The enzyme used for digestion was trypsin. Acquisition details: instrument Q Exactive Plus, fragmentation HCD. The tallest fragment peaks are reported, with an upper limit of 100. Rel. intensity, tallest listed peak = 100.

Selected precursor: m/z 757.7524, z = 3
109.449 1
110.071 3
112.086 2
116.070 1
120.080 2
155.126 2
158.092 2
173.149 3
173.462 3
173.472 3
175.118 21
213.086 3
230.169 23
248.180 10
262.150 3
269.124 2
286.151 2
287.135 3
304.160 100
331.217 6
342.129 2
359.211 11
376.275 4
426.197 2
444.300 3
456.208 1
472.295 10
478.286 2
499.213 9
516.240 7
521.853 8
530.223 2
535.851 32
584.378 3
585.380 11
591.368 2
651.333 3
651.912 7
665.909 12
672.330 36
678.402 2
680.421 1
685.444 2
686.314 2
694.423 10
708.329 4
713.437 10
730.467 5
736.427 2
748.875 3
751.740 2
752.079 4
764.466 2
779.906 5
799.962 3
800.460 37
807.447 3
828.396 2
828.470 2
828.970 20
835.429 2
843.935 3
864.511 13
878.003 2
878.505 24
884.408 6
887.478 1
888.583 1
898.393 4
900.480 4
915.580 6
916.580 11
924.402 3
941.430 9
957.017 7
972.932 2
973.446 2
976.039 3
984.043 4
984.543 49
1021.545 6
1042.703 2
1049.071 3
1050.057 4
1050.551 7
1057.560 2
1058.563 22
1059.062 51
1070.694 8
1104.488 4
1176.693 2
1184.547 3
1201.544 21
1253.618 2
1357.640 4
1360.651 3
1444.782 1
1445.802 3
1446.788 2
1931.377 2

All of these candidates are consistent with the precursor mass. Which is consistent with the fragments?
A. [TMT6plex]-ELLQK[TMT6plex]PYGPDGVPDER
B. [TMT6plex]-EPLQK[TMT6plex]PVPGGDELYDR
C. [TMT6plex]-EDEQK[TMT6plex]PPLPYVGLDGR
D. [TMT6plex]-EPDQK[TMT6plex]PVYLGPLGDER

A fits best. Matches among the b and y ions: 26 for A, 5 for B, 6 for C and 6 for D.

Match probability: 99%
Marked peaks: 112.086 = R-NH3 immonium | 158.092 = y1-NH3 | 175.118 = y1 | 213.086 = int PD | 230.169 = tag ion | 286.151 = y2-H2O | 287.135 = y2-NH3 | 304.160 = y2 | 331.217 = a1 | 342.129 = int PDE | 359.211 = b1 | 444.300 = a2 | 472.295 = b2 | 499.213 = y4-NH3 | 516.240 = y4 | 530.223 = int PYGPD | 535.851 = b5^2 | 584.378 = b6^2 | 585.380 = b3 | 665.909 = b7^2 | 672.330 = y6 | 685.444 = a4 | 694.423 = b8^2 | 713.437 = b4 | 751.740 = parent-H2O^3 | 752.079 = parent-NH3^3 | 779.906 = y12^2 | 800.460 = b10^2 | 828.970 = b11^2 | 843.935 = y13^2 | 878.505 = b12^2 | 884.408 = y8 | 900.480 = y14^2 | 924.402 = y9-NH3 | 941.430 = y9 | 957.017 = y15^2 | 976.039 = b14-NH3^2 | 984.543 = b14^2 | 1042.703 = a5 | 1049.071 = b15^2 | 1070.694 = b5 | 1104.488 = y10 | 1201.544 = y11